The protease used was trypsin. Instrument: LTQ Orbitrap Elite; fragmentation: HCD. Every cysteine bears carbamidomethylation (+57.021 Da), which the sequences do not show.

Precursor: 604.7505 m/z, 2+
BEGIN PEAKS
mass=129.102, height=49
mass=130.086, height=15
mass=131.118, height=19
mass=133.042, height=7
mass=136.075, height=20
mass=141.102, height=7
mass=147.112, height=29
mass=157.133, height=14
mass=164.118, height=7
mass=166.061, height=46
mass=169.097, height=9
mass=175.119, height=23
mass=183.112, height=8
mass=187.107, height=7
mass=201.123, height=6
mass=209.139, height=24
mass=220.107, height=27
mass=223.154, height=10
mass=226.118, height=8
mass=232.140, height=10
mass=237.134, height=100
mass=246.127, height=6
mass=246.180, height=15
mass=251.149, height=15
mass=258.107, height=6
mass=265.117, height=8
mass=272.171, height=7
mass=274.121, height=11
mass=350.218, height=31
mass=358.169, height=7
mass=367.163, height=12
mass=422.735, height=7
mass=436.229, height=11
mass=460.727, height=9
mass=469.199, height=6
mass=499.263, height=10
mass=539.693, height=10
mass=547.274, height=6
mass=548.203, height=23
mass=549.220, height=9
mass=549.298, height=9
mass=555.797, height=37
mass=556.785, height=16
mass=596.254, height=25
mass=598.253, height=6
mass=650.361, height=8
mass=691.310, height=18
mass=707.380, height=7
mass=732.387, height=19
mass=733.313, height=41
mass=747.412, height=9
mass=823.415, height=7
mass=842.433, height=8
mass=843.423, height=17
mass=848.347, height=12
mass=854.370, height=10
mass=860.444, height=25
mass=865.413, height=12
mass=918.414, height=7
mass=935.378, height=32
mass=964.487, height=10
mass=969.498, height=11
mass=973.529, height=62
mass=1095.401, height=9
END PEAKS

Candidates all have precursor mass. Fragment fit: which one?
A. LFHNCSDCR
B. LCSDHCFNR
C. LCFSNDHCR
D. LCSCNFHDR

B; LCSDHCFNR. Matches among the b and y ions: 3 for A, 10 for B, 5 for C and 6 for D.

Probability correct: 99%
Fragment matches: 733.313 [y5] | 935.378 [y7] | 596.254 [y4] | 548.203 [y8^2+] | 175.119 [y1] | 367.163 [y5^2+] | 848.347 [y6] | 274.121 [b2] | 436.229 [y3] | 539.693 [y8-17^2+] | 1095.401 [y8] | 133.042 [Imm-C(cam)] | 246.127 [a2]
Likely also present: VHLQTQQEVK [z=2] - 147.112 [y1] | 237.134 [b2] | 246.180 [y2] | 350.218 [b3] | 707.380 [b6] | 732.387 [y6] | 860.444 [y7] | 964.487 [b8] | 973.529 [y8]